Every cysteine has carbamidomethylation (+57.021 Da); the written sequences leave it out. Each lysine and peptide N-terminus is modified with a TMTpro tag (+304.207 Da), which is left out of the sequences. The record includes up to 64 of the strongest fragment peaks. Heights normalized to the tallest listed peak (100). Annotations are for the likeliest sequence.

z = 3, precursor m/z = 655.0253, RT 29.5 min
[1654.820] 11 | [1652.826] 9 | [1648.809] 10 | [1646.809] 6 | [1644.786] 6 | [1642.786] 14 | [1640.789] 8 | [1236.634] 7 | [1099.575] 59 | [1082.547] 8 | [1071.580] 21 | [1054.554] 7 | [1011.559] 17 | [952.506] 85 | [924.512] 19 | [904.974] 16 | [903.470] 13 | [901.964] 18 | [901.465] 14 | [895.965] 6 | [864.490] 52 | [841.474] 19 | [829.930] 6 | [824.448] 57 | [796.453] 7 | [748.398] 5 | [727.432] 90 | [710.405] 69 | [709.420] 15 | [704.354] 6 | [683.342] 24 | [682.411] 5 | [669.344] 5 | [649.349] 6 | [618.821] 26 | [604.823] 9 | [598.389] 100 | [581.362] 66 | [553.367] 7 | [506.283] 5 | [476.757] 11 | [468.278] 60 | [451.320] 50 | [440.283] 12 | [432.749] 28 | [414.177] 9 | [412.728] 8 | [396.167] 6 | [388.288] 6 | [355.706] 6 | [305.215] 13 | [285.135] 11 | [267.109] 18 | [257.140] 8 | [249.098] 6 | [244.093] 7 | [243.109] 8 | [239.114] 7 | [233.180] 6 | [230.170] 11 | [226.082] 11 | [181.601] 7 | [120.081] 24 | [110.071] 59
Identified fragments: 598.389 = y2, 727.432 = y3, 952.506 = b5, 710.405 = b3, 581.362 = b2, 468.278 = b1, 110.071 = imm. H, 1099.575 = b6, 824.448 = b4, 864.490 = y4, 451.320 = y1, 432.749 = y4^2+, 618.821 = b7^2+, 683.342 = b8^2+, 120.081 = imm. F, 1071.580 = a6, 924.512 = a5, 267.109 = int(HE), 1011.559 = y5, 709.420 = y3-H2O, 305.215 = whole tag, 440.283 = a1, 285.135 = int(FH), 226.082 = int(EN-H2O), 414.177 = int(FHE), 1082.547 = b6-NH3, 257.140 = int(FH-CO), 243.109 = int(NQ), 553.367 = a2, 239.114 = int(HE-CO), 1236.634 = b7, 796.453 = a4, 244.093 = int(EN), 355.706 = y3-NH3^2+, 649.349 = precursor-NH3^3+, 396.167 = int(FHE-H2O), 249.098 = int(HE-H2O), 682.411 = a3, 506.283 = y5^2+, 748.398 = y9^2+
Proposed peptides: {"YIENQFHEFK": "99%"}
Mods: only the fixed ones
Molecular formula: C80[13C]14H137N17[15N]4O24
Precursor error: +2.3 ppm
Matched intensity: 83%
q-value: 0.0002
Source protein: Transferrin receptor protein 1 (Tfrc, Q62351)
Protein positions: 170-179
Taxon: Mus musculus
Precursor neutral mass: 1962.054 Da
Peptide ends: one end was not made by the enzyme

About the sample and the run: Sample species: Mus musculus. The sample: multiplex: pooled TMTpro-16plex channels of mixed experimental conditions. Digest: trypsin. Fragmentation by HCD; spectra measured on Orbitrap Eclipse.